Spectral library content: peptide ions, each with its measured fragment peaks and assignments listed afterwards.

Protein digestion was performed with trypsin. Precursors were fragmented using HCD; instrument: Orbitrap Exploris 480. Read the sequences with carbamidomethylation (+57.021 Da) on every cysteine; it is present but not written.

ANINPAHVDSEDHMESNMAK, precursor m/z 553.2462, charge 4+
104.053 15 [immonium M]; 110.071 52 [immonium H]; 120.081 18; 129.102 65 [y1-H2O+]; 130.086 23 [y1-NH3+]; 136.076 29; 141.066 49; 147.113 50 [y1+]; 158.092 15 [a2+]; 169.061 42 [b2-NH3+]
173.128 11; 175.119 15; 183.113 19; 186.087 100 [b2+]; 199.180 10; 200.139 37 [y2-H2O+]; 212.102 13 [int NP]; 218.150 18 [y2+]; 228.134 27 [int NI]; 250.118 11
254.150 34; 306.155 14 [int PAH]; 351.166 25; 361.198 57; 371.240 11; 425.216 18; 464.735 14; 468.220 12; 474.206 28 [y8++]; 494.708 15
496.734 41; 512.775 15; 521.276 17; 522.249 52; 531.719 16 [y9++]; 536.273 26; 543.892 25 [y14+++]; 544.239 20; 544.775 51; 545.263 24
546.928 17; 547.259 27; 593.918 23; 599.922 89 [y16+++]; 604.326 14; 632.262 25; 637.937 35 [y17+++]; 639.757 14 [y11++]; 675.634 12 [y18+++]; 679.301 31 [y6+]
683.290 15; 697.267 20 [y12++]; 715.358 12; 725.285 12; 746.807 25 [y13++]; 747.300 46; 810.347 42 [y7+]; 815.333 38 [y14++]; 830.417 16; 850.433 12
850.855 11 [y15++]; 851.350 17 [y15++ isotope]; 899.379 25 [y16++]; 947.407 13 [y8+]
Probability correct: 99%